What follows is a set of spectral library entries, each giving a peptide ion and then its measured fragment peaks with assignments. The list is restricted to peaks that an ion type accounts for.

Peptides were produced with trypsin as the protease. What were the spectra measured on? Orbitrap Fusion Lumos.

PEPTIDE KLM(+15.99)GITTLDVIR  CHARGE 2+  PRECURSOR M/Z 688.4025
- 175.119 [44] y1
- 242.186 [16] b2
- 387.270 [23] y3
- 716.436 [18] y6
- 817.470 [100] y7
- 987.579 [78] y9
- 1070.613 [78] y10-CH4SO
- 1134.614 [21] y10
- 1183.696 [52] y11-CH4SO
Probability correct: 99%

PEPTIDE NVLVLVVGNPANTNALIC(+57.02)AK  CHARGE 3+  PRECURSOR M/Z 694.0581
- 169.097 [16] int PA
- 185.165 [13] int VL-CO
- 186.124 [58] a2
- 213.160 [34] int VL
- 214.118 [56] b2
- 218.150 [9] y2
- 271.140 [7] int VGN
- 283.140 [12] int NPA
- 299.209 [6] a3
- 310.176 [6] b3-NH3
- 312.228 [14] int VLV
- 326.244 [11] int LVL
- 327.203 [72] b3
- 378.180 [47] y3
- 401.178 [6] int ANTN
- 425.311 [8] int VLVL
- 426.270 [35] b4
- 491.264 [32] y4
- 539.354 [24] b5
- 569.267 [9] int PANTNA
- 604.347 [22] y5
- 638.423 [18] b6
- 675.382 [25] y6
- 789.425 [25] y7
- 890.472 [27] y8
- 1004.511 [66] y9
- 1075.547 [13] y10
- 1155.583 [32] y11-NH3
- 1172.601 [100] y11
- 1325.644 [6] y13-H2O
- 1343.668 [17] y13
Probability correct: 99%

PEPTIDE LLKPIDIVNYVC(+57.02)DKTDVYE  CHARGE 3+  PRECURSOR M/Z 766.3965
- 199.180 [30] a2
- 227.175 [11] b2
- 311.124 [82] y2
- 326.171 [77] int PID
- 377.182 [16] int VNY
- 404.160 [23] int C(+57.02)DK
- 439.256 [66] int PIDI
- 444.245 [13] int KTDV
- 454.264 [13] int KPID
- 538.322 [34] int PIDIV
- 565.405 [11] b5
- 652.366 [36] int PIDIVN
- 680.432 [60] b6
- 754.357 [14] y6
- 793.515 [100] b7
- 892.584 [25] b8
- 1006.623 [60] b9
- 1029.422 [55] y8
- 1128.482 [18] y9
- 1169.688 [19] b10
- 1887.994 [18] b16
Probability correct: 99%

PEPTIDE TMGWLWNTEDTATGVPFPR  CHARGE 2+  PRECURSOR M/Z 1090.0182
- 159.092 [30] immonium W
- 175.119 [5] y1
- 205.101 [13] a2
- 216.113 [13] int GW-CO
- 233.096 [15] b2
- 244.109 [26] int GW
- 255.146 [27] y2-NH3
- 272.173 [22] y2
- 290.118 [23] b3
- 300.171 [8] int WL
- 357.194 [10] int GWL
- 375.150 [10] int MGW
- 419.242 [4] y3
- 448.202 [22] a4
- 476.197 [10] b4
- 499.266 [16] y4-NH3
- 516.294 [80] y4
- 543.273 [5] int GWLW
- 561.285 [5] a5
- 571.271 [6] b5-H2O
- 589.280 [11] b5
- 615.361 [4] y5
- 672.384 [22] y6
- 757.346 [4] b6-H2O
- 773.433 [23] y7
- 775.358 [4] b6
- 844.462 [20] y8
- 872.385 [4] b7-NH3
- 945.514 [77] y9
- 1060.542 [34] y10
- 1171.578 [4] y11-H2O
- 1172.564 [3] y11-NH3
- 1189.584 [39] y11
- 1272.615 [8] y12-H2O
- 1290.622 [38] y12
- 1386.657 [7] y13-H2O
- 1387.652 [37] y13-NH3
- 1404.675 [100] y13
- 1572.750 [5] y14-H2O
- 1573.733 [12] y14-NH3
- 1590.749 [84] y14
- 1703.844 [45] y15
Probability correct: 99%